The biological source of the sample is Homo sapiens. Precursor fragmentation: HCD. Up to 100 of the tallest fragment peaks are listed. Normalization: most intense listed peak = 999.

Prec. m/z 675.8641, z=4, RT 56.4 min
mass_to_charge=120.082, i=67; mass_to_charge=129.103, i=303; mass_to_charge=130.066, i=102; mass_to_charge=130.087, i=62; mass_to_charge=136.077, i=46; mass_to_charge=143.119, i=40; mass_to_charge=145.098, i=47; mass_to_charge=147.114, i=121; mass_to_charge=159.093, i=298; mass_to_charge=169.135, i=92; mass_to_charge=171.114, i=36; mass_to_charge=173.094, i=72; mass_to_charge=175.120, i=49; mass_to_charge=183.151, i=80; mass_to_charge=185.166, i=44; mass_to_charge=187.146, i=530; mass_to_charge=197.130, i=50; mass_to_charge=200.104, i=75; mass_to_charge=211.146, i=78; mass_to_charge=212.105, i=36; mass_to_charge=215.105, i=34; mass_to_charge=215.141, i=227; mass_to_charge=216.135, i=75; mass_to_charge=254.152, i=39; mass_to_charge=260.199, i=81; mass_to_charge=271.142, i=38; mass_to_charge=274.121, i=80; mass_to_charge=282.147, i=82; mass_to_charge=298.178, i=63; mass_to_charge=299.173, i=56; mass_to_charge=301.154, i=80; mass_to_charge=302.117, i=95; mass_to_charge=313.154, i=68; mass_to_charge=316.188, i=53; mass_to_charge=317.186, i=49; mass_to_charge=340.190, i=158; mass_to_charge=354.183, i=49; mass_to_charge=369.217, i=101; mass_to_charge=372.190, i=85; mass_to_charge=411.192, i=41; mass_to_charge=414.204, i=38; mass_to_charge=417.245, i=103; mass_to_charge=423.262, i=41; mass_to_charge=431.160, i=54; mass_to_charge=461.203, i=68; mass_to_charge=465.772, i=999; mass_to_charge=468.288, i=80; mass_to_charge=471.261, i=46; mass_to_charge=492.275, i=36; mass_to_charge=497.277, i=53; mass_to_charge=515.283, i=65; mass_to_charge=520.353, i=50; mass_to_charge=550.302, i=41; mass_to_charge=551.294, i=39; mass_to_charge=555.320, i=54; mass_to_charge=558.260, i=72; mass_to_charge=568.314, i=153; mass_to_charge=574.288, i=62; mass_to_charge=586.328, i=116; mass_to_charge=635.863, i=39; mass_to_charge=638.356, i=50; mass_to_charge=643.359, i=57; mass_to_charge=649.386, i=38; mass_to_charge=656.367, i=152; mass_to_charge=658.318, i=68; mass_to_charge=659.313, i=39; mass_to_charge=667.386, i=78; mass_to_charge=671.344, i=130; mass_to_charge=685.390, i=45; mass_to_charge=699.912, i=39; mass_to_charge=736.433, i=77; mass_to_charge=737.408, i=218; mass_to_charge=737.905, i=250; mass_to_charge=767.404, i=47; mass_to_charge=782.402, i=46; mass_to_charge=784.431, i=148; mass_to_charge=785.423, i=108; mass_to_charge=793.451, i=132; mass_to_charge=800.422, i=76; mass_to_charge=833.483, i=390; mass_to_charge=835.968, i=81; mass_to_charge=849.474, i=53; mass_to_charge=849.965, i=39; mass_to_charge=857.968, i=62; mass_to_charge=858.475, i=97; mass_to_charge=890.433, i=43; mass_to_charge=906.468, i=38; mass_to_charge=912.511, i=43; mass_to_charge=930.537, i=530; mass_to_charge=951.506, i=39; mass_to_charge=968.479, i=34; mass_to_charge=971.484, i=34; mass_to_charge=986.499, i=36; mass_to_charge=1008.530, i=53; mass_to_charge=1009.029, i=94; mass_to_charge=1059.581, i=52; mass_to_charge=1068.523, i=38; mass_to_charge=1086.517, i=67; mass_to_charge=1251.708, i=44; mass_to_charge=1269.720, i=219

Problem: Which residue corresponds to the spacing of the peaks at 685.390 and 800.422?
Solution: Delta = 115.032; match: aspartate (D) (residue mass 115.027).

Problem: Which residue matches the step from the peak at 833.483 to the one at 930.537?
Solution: Delta = 97.054; match: proline (P) (residue mass 97.053).

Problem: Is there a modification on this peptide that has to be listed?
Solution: The answer is no.

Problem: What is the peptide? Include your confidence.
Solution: TLTAQAVDWETSKPLEPPSEFIIK (confidence 99%)

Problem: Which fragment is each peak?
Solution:
m/z 147.114: y1
m/z 260.199: y2
m/z 187.146: y3(2+)
m/z 520.353: y4
m/z 736.433: y6
m/z 833.483: y7
m/z 417.245: y7(2+)
m/z 930.537: y8
m/z 465.772: y8(2+)
m/z 1059.581: y9
m/z 1269.720: y11
m/z 793.451: y14(2+)
m/z 857.968: y15(2+)
m/z 1008.530: y17(2+)
m/z 215.141: b2
m/z 316.188: b3
m/z 515.283: b5
m/z 586.328: b6
m/z 685.390: b7
m/z 800.422: b8
m/z 986.499: b9
m/z 129.103: y1-H2O
m/z 130.087: y1-NH3
m/z 1251.708: y11-H2O
m/z 197.130: b2-H2O
m/z 298.178: b3-H2O
m/z 369.217: b4-H2O
m/z 497.277: b5-H2O
m/z 568.314: b6-H2O
m/z 667.386: b7-H2O
m/z 143.119: int. AV-CO
m/z 145.098: int. TA-CO
m/z 171.114: int. AV
m/z 173.094: int. TA
m/z 183.151: int. PL-CO
m/z 200.104: int. AQ
m/z 211.146: int. PL
m/z 215.105: int. VD
m/z 216.135: int. SK
m/z 271.142: int. AQA
m/z 274.121: int. DW-CO
m/z 282.147: int. PPS
m/z 299.173: int. QAV
m/z 301.154: int. TAQ
m/z 302.117: int. DW
m/z 317.186: int. TSK
m/z 340.190: int. PLE
m/z 372.190: int. TAQA
m/z 411.192: int. EPPS
m/z 414.204: int. QAVD
m/z 431.160: int. DWE
m/z 461.203: int. PSEF
m/z 468.288: int. KPLE
m/z 558.260: int. PPSEF
m/z 574.288: int. PSEFI
m/z 671.344: int. PPSEFI
m/z 120.082: Imm-F
m/z 159.093: Imm-W
m/z 858.475: y15(2+) 13C
m/z 1009.029: y17(2+) 13C

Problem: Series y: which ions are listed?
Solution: y1, y2, y3, y4, y6, y7, y8, y9, y11, y14, y15 and y17.

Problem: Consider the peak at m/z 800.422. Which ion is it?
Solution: That's b8 at m/z 800.422, in other words the first 8 residues (TLTAQAVD), charge 1+.

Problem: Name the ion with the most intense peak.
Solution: The ion at m/z 465.772 is y8(2+), corresponding to the last 8 residues (PPSEFIIK), charge 2+.

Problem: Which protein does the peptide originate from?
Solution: Cadherin-8 (CDH8, P55286), residues 133 to 156.